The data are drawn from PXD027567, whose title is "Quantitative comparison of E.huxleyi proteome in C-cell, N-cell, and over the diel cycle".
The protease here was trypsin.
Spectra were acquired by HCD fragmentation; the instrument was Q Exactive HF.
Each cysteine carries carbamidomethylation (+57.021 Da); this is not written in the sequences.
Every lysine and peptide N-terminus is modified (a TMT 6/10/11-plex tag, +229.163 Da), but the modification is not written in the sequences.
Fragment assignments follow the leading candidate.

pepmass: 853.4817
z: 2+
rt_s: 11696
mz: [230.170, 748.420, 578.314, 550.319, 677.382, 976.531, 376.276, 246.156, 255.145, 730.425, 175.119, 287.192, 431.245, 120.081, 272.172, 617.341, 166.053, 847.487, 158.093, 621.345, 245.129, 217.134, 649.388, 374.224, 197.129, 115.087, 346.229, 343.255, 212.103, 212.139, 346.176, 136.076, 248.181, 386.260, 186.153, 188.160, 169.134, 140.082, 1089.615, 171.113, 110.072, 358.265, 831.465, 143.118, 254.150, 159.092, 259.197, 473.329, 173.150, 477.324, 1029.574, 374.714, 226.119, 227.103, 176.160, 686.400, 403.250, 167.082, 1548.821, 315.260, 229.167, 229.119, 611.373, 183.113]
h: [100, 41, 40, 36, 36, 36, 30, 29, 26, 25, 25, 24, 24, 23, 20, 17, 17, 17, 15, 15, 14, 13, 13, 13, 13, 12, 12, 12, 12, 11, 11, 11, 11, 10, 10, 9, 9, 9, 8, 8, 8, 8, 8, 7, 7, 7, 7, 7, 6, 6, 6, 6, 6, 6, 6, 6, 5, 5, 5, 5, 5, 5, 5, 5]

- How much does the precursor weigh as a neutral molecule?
  Taking the proton mass 1.00728 off the m/z and then multiplying by 2 gives 1704.949 Da.

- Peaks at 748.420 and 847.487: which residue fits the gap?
  The observed gap, 99.067, agrees with the residue mass of valine (V), 99.068.

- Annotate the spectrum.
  {"imm(F)": 120.081, "int. VA-CO": 143.118, "y1-NH3": 158.093, "int. VA": 171.113, "y1": 175.119, "int. PF-CO": 217.134, "int. VE": 229.119, "cleaved tag": 230.170, "int. PF": 245.129, "y2-NH3": 255.145, "a1": 259.197, "y2": 272.172, "b1": 287.192, "int. PFT": 346.176, "a2": 346.229, "b2": 374.224, "a3": 403.250, "b3": 431.245, "a4": 550.319, "b4": 578.314, "y5": 617.341, "a5": 649.388, "b5": 677.382, "y6": 730.425, "b6": 748.420, "b7": 847.487, "b8": 976.531, "y9": 1029.574, "b9": 1089.615}

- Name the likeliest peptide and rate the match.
  1) GSGFVAVEIPFTPR: 99%

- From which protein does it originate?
  Clp protease ATP binding subunit (clpC, Q4G3D0), residues 70 to 83 (shared; other genes: 1).

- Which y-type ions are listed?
  y1, y2, y5, y6 and y9.

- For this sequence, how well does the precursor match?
  The deviation from the calculated m/z of 853.4774 is +5.1 ppm.